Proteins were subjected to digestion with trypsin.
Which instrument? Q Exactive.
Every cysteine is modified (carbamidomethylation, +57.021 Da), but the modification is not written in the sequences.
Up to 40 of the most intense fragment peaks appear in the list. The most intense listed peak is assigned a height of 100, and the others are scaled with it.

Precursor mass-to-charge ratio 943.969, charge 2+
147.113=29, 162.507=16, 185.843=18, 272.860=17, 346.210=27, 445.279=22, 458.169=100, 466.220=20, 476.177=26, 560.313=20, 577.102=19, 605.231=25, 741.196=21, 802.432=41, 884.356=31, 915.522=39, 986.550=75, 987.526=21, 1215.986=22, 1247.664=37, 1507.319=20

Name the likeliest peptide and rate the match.
QYNSFNFALLEDVQAK
Est. probability: 0.99

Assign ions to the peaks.
147.11	y(1)
346.21	y(3)
445.28	y(4)
476.18	b(4)-NH3
560.31	y(5)
802.43	y(7)
884.36	b(7)-NH3
915.52	y(8)
986.55	y(9)
1247.66	y(11)

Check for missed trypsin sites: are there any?
Missed cleavages: none.

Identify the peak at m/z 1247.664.
The ion at m/z 1247.664 is y(11), corresponding to the last 11 residues (NFALLEDVQAK), charge 1+.

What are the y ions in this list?
y1, y3, y4, y5, y7, y8, y9 and y11.